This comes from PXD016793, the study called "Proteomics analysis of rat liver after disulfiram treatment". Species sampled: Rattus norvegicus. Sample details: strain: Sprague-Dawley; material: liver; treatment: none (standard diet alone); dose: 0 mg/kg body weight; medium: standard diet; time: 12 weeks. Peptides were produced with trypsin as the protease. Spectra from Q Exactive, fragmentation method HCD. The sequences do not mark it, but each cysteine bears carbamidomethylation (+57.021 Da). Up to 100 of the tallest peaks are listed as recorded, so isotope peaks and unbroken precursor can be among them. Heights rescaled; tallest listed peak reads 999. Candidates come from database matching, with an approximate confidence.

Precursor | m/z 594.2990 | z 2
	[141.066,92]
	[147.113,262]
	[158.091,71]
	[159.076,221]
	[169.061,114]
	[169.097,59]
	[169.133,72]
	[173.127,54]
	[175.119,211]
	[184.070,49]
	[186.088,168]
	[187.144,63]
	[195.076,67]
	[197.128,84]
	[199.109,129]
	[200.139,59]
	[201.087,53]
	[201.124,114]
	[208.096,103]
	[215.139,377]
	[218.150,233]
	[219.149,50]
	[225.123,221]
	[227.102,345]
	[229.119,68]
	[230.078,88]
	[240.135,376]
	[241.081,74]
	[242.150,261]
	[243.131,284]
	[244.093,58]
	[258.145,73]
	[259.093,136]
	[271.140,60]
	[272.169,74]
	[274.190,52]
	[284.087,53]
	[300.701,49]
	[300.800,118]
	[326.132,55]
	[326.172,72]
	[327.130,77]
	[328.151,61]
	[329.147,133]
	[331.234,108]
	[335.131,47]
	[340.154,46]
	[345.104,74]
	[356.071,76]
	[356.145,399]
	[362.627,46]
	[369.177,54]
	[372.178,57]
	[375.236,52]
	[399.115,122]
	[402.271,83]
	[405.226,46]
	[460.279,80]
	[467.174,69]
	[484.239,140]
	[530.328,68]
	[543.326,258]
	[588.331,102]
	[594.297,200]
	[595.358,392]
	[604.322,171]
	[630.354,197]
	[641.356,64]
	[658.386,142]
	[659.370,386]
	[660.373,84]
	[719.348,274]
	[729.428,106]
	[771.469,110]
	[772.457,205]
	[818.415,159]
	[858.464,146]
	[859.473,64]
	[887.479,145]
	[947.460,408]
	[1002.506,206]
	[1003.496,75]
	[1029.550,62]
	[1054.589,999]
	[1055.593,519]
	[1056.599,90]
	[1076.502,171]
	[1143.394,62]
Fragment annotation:
y1: 147.113
y2: 218.150
y3: 331.234
y4: 460.279
y5: 588.331
y6: 659.370
y7: 772.457
y8: 887.479
y9: 1002.506
b2: 186.088
y2-H2O: 200.139
y2-NH3: 201.124
y6-H2O: 641.356
b2-NH3: 169.061
b3-NH3: 284.087
b4-NH3: 399.115
a2: 158.091
p^2: 594.297
AQE internal: 329.147
NDD internal: 345.104
y6+i: 660.373
Proposed peptide: ANDDLAQEIAK [99%]
Mods: none
Calculated mass: 1186.5830 Da
Backbone bonds with an ion: 9 of 10
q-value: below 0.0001
Protein: Protein O-glucosyltransferase 1 (Poglut1, G3V9D0)
Precursor neutral mass: 1186.583 Da
Residues the ladder does not order: A1-N2
Apparently also in the isolation window: IEEVDAQMVR, 2+, precursor 595.30. Ions: y1 175.119, y2 274.190, b3 372.178, y3 405.226, y5 604.322, y6 719.348, y7 818.415, y8 947.460, y9 1076.502